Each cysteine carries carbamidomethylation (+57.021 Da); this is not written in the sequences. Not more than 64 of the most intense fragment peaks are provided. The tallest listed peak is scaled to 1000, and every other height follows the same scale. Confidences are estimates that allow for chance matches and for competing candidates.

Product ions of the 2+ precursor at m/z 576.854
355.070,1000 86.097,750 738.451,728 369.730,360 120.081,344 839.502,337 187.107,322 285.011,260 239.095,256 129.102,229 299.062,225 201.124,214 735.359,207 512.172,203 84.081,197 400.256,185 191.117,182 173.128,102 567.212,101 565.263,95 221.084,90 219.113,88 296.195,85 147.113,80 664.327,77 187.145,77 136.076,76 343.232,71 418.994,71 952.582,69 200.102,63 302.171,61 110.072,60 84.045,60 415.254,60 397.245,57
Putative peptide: LSITPAAVGPVK
Certainty: 0.99
Elemental formula: C53H93N13O15; Calculated mass: 1151.6914 Da; Explained intensity: 48%; Cleavages seen: 6 of 11; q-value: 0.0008
Assignments: {"147.113": "y1", "343.232": "y3", "400.256": "y4", "738.451": "y8", "369.730": "y8^2", "839.502": "y9", "952.582": "y10", "201.124": "b2", "415.254": "b4", "129.102": "y1-18", "296.195": "b3-18", "397.245": "b4-18", "173.128": "a2", "302.171": "internal SIT", "84.081": "imm. K-17", "86.097": "imm. L/I"}

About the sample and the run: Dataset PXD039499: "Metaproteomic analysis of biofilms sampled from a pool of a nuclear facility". Experimental condition: organism: biofilm bacterial community (Sphingomonas, Caulobacter, Acidovorax); material: biofilm scraped from pool wall; setting: storage pool for radioactive materials in a nuclear facility. For digestion, trypsin was used. The instrument was Q Exactive HF.